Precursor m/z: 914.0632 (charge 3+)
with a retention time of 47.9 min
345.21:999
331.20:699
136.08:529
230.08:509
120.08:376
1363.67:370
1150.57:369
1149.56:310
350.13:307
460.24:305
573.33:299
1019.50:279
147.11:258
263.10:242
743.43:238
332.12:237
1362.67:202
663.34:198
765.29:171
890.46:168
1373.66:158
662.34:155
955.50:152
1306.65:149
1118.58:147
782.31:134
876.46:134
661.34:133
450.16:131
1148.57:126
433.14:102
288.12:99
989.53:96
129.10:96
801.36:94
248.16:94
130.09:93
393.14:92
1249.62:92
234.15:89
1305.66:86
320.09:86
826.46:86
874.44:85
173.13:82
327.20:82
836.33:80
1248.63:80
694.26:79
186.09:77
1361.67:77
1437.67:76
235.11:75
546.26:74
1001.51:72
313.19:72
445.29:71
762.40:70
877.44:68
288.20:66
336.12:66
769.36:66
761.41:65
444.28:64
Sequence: DNYGFNAATGEYGDM[+15.9949]VEM[+15.9949]GILDPTK (99%)
Modified residues: oxidation on M15 and oxidation on M18
Molecular formula: C117H174N28O44S2
Calculated monoisotopic mass: 2739.1680 Da
Error: -0.1 ppm
Cleavages seen: 14 of 24
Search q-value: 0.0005
From protein: Chaperonin GroEL (groEL, Q5ZXP3)
Organism: Legionella pneumophila
Observed mass: 2739.168 Da
Ion assignments:
345.21:999 [y3]
331.20:699 [?]
136.08:529 [Y immonium]
230.08:509 [b2]
120.08:376 [F immonium]
1363.67:370 [?]
1150.57:369 [?]
1149.56:310 [?]
350.13:307 [internal-GEY]
460.24:305 [y4]
573.33:299 [y5]
1019.50:279 [y9]
147.11:258 [y1]
263.10:242 [?]
743.43:238 [y7]
332.12:237 [internal-GEY-H2O]
1362.67:202 [?]
663.34:198 [?]
765.29:171 [b7-NH3]
890.46:168 [y8]
1373.66:158 [y13-CH4SO]
662.34:155 [?]
955.50:152 [y9-CH4SO]
1306.65:149 [?]
1118.58:147 [y10]
782.31:134 [b7]
876.46:134 [?]
661.34:133 [?]
450.16:131 [b4]
1148.57:126 [?]
433.14:102 [b4-NH3]
288.12:99 [internal-TGE]
989.53:96 [?]
129.10:96 [y1-H2O]
801.36:94 [?]
248.16:94 [y2]
130.09:93 [y1-NH3]
393.14:92 [b3]
1249.62:92 [?]
234.15:89 [?]
1305.66:86 [?]
320.09:86 [internal-GDM[+15.9949]]
826.46:86 [y8-CH4SO]
874.44:85 [?]
173.13:82 [?]
327.20:82 [y3-H2O]
836.33:80 [b8-NH3]
1248.63:80 [?]
694.26:79 [b6-NH3]
186.09:77 [internal-NA]
1361.67:77 [?]
1437.67:76 [y13]
235.11:75 [?]
546.26:74 [?]
1001.51:72 [y9-H2O]
313.19:72 [?]
445.29:71 [?]
762.40:70 [?]
877.44:68 [?]
288.20:66 [?]
336.12:66 [internal-YGD]
769.36:66 [?]
761.41:65 [?]
444.28:64 [?]

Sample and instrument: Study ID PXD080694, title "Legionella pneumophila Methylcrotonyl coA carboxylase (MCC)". Organisms in this study: Legionella pneumophila subsp. pneumophila and Legionella pneumophila subsp. pneumophila str. Philadelphia 1. Sample details: strain: Philadelphia 1 (ATCC 33152); extract: StrepXT affinity purification, SDS-PAGE gel band. The peptides come from proteins digested with trypsin. For these measurements the instrument was Orbitrap Exploris 240.